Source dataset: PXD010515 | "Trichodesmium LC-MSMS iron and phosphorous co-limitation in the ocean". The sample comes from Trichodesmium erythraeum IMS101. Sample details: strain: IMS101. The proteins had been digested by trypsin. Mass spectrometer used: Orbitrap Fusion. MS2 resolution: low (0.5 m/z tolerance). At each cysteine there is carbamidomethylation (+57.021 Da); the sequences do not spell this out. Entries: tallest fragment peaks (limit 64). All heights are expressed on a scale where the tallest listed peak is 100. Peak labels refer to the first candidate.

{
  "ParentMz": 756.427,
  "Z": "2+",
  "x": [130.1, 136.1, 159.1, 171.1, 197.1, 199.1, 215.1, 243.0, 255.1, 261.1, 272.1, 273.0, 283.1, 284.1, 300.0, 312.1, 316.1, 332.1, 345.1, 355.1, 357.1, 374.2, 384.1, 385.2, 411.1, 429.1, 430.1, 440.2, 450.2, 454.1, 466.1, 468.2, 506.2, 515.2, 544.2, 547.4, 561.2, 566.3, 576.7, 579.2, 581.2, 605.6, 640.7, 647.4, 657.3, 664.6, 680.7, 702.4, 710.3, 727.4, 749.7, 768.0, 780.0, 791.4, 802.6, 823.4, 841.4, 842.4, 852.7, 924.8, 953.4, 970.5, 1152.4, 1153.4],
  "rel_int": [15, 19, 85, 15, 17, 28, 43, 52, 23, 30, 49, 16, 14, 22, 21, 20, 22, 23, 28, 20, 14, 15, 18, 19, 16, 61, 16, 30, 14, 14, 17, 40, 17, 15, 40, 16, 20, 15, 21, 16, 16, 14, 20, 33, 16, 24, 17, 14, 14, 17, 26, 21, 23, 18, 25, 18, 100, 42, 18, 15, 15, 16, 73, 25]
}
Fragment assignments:
| m/z | ion |
|---|---|
| 159.1 | imm. W |
| 215.1 | a2 |
| 243.0 | b2 |
| 261.1 | y2 |
| 357.1 | y3-NH3 |
| 374.2 | y3 |
| 411.1 | b3-H2O |
| 429.1 | b3 |
| 430.1 | b3+i |
| 544.2 | y5 |
| 657.3 | y6 |
| 727.4 | y7-NH3 |
| 823.4 | y8-H2O |
| 841.4 | y8 |
| 842.4 | y8+i |
| 953.4 | y9-NH3 |
| 970.5 | y9 |
Candidate sequences:
  LEWLEPSLGIINK, probability 0.99
Mods: none
Calculated monoisotopic mass: 1510.8395 Da
Explained intensity: 37%
Bond coverage: 8 of 12
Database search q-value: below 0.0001
From protein: Tetratricopeptide repeat protein (Tery_0568, Q118Q9)
Residues: 324-336
Protein's organism: Trichodesmium erythraeum
Neutral mass: 1510.839 Da